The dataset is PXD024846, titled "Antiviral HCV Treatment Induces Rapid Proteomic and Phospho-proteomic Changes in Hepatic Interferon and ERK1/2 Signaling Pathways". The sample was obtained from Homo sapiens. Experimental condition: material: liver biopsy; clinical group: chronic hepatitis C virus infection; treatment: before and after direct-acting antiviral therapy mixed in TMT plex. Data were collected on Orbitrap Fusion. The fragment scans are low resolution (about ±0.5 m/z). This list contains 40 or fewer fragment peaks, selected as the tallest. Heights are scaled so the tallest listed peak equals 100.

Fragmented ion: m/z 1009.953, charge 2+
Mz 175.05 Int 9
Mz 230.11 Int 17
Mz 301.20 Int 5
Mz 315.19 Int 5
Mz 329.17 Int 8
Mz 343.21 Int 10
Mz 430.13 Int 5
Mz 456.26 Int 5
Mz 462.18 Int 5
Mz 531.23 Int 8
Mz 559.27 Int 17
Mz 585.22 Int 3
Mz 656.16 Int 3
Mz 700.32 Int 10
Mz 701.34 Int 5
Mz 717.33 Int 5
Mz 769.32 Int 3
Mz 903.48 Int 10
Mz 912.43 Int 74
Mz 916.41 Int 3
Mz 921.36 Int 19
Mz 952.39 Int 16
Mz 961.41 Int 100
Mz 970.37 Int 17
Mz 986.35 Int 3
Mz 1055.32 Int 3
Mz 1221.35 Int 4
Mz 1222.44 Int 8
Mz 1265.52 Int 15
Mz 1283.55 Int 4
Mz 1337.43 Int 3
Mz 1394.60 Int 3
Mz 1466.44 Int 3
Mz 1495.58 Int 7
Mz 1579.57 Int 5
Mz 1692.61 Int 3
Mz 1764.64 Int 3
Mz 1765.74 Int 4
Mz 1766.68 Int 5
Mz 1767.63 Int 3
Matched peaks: 175.05: y1 +R | 462.18: y4 +TVS | 343.21: b1 +[TMT6plex]-L | 456.26: b2 +L | 585.22: b3 +E | 700.32: b4 +D | 916.41: b6 +SE | 1221.35: y11-H3PO4 | 769.32: b5-H2O | 315.19: a1 | 961.41: prec-H3PO4 2+ | 701.34: b4 13C
Putative peptide: [TMT6plex]-LLEDSEES[Phospho]SEETVSR [45%]; [TMT6plex]-LLEDSEESS[Phospho]EETVSR [40%]; [TMT6plex]-LLEDS[Phospho]EESSEETVSR [10%]; [TMT6plex]-LLEDSEESSEETVS[Phospho]R [5%]
The doubt is over which residue is modified.
Taxon: Homo sapiens
Neutral mass: 2017.891 Da